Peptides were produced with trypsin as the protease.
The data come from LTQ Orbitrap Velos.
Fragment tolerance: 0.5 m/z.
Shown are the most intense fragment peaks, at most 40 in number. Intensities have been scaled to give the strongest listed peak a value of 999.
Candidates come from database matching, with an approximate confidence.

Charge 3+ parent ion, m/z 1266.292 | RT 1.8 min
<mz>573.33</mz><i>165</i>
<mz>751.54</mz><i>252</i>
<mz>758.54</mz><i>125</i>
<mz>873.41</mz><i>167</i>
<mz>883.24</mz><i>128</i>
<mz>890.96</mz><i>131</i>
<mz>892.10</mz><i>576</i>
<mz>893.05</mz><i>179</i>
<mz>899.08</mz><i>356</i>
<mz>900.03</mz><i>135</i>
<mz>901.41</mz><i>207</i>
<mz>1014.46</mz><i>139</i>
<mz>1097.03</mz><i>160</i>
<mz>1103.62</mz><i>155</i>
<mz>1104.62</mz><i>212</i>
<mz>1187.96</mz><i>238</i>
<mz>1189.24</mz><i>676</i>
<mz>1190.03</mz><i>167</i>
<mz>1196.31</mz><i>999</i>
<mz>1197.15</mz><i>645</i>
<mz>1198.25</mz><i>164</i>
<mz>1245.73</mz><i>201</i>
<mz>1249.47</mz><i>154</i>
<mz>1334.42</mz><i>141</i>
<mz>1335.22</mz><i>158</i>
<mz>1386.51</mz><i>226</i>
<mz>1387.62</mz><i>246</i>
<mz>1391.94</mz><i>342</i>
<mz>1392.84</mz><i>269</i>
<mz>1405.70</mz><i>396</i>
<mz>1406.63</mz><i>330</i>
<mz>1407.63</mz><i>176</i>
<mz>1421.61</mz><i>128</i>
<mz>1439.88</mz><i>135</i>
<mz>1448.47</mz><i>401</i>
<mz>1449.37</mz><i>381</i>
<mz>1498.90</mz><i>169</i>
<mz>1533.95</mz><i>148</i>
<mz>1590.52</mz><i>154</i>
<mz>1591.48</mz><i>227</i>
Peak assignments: y5+ = 573.33 | y8+ = 873.41 | b9+ = 901.41 | b10+ = 1014.46 | y10+ = 1103.62 | y21++ = 1104.62 | y23++ = 1196.31 | y13+ = 1386.51 | b13-H2O+ = 1387.62 | y26++ = 1391.94 | b13+ = 1405.70 | b13+ isotope = 1406.63 | y27-H2O++ = 1439.88 | y27++ = 1448.47 | y29++ = 1533.95 | y30++ = 1591.48
Leading candidate: GVQAM[Oxidation]LDAVIDYLPSPVDVP[Oxidation]AINGILDDGKDTPAER
Est. probability: 25%
Competing matches: GVQAM[Oxidation]LDAVIDYLPSP[Oxidation]VDVPAINGILDDGKDTPAER (prob. 5%)
Precursor neutral mass: 3795.854 Da